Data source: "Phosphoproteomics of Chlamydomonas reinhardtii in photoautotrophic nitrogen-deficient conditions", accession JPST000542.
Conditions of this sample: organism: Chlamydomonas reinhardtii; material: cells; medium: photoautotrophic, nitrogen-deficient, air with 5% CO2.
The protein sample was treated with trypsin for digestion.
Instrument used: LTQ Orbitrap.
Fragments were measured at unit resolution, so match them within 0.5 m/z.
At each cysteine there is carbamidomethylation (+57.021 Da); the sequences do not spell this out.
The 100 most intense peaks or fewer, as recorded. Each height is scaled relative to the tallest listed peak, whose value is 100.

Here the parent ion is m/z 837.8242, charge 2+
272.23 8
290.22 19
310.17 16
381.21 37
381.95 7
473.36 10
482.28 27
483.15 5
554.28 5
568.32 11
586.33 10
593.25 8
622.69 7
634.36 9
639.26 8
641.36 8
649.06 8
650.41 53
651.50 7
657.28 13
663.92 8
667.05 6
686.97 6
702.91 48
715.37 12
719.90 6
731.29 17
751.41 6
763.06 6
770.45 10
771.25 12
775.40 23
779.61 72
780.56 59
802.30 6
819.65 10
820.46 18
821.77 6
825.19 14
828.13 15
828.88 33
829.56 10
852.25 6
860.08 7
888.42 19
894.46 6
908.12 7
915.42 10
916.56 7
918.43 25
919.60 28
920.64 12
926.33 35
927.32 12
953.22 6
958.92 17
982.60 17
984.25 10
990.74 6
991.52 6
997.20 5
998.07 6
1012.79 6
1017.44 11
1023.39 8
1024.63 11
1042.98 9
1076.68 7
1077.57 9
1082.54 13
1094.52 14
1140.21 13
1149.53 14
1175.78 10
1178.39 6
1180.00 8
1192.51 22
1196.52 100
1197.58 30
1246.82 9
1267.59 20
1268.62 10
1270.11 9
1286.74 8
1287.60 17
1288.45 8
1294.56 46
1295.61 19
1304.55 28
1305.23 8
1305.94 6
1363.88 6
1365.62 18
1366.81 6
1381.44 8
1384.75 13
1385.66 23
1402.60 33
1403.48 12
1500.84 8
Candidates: {"DGHAPDS(ph)LSFYDDR": "95%", "DGHAPDSLS(ph)FYDDR": "5%"}
Localization is not certain.
Theoretical neutral mass: 1673.6359 Da | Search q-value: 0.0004 | Precursor neutral mass: 1673.634 Da | Residues the ladder does not order: D1-H3, P5-D6, Y11-D12, D13-R14
Ions assigned for the first candidate: 1196.52 = y10-H3PO4, 702.91 = y12-H3PO4++, 1294.56 = y10, 381.21 = b4, 828.88 = prec-H2O++, 1402.60 = b13-H3PO4, 775.40 = b8-H3PO4, 1385.66 = b12, 1267.59 = y11-H3PO4, 290.22 = y2, 1295.61 = y10 13C, 1365.62 = y11, 1287.60 = b12-H3PO4, 310.17 = b3, 1082.54 = y8, 1403.48 = b13-H3PO4 13C, 715.37 = y5, 568.32 = y4, 1268.62 = y11-H3PO4 13C, 915.42 = y7, 634.36 = y11-H3PO4++, 593.25 = b6, 272.23 = y2-H2O, 1288.45 = b12-H3PO4 13C, 916.56 = y7 13C, 802.30 = y6, 1366.81 = y11 13C, 554.28 = b10++